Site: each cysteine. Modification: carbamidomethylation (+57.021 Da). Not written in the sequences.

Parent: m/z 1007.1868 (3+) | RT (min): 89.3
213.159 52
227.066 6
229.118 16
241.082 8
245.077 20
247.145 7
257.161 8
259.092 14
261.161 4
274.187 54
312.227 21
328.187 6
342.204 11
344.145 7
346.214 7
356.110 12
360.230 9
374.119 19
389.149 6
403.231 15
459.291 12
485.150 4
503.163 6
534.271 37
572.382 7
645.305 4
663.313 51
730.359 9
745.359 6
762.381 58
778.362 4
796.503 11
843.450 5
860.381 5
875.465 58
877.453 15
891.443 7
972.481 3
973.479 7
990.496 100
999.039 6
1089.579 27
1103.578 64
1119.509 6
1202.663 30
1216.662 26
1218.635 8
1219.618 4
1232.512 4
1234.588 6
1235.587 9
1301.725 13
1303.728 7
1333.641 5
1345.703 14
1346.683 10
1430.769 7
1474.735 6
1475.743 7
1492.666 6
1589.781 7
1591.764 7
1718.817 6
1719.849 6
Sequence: IVVFLNKCDIVEDEELLDLVEMEVR
Est. probability: 99%
Modifications: only the fixed ones
Monoisotopic mass: 3018.5294 Da
Explained intensity: 86%
Backbone bonds with an ion: 19 of 24
Observed mass: 3018.539 Da
Order taken from the database: I1-V2, N6-D9, V24-R25
Annotated peaks: b2 (213.159), internal-ED-H2O (227.066), internal-DI (229.118), internal-EE-H2O (241.082), internal-ED (245.077), internal-VF (247.145), y2-NH3 (257.161), internal-EE (259.092), internal-FL (261.161), y2 (274.187), b3 (312.227), internal-DIV (328.187), internal-IVE (342.204), internal-VED (344.145), internal-VVF (346.214), internal-EDE-H2O (356.110), internal-VFL (360.230), internal-EDE (374.119), internal-CDI (389.149), y3 (403.231), b4 (459.291), internal-EDEE (503.163), y4 (534.271), b5 (572.382), y5-H2O (645.305), y5 (663.313), y6-NH3 (745.359), y6 (762.381), b7-H2O (796.503), y7 (875.465), y8-H2O (972.481), y8 (990.496), b9 (1089.579), y9 (1103.578), b10 (1202.663), y10 (1216.662), b11 (1301.725), y11 (1345.703), b12 (1430.769), y12 (1474.735), y12 iso1 (1475.743), y13 (1589.781), y14 (1718.817)

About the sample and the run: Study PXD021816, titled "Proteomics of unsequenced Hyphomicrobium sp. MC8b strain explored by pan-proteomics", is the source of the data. The origin of the sample is Hyphomicrobium sp. MC8b. The sample: strain: MC8b; material: cells; medium: mineral minimal medium; time: exponential phase; genome: PRJEB40967. Protein cleavage by trypsin. Spectrometer: Q Exactive HF.